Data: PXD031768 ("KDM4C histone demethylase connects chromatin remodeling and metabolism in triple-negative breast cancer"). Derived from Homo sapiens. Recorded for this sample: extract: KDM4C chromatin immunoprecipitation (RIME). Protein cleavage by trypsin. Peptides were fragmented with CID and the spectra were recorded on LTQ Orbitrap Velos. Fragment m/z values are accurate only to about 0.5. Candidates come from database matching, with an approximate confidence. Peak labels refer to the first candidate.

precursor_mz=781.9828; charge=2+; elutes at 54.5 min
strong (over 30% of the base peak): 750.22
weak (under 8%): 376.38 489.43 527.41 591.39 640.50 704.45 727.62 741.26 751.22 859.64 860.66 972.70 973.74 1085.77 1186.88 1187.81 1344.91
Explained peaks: 376.38 -> y1 | 489.43 -> y2 | 591.39 -> b3 | 704.45 -> b4 | 859.64 -> y6 | 972.70 -> y7 | 973.74 -> y7 iso1 | 1085.77 -> y8
Leading candidate: [TMT6plex]-M[Oxidation]TLISPSVLK[TMT6plex], 0.90
Molecular formula: C65[13C]8H129N13[15N]2O19S
Explained intensity: 14%
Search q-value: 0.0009
Species: Homo sapiens
Observed mass: 1561.951 Da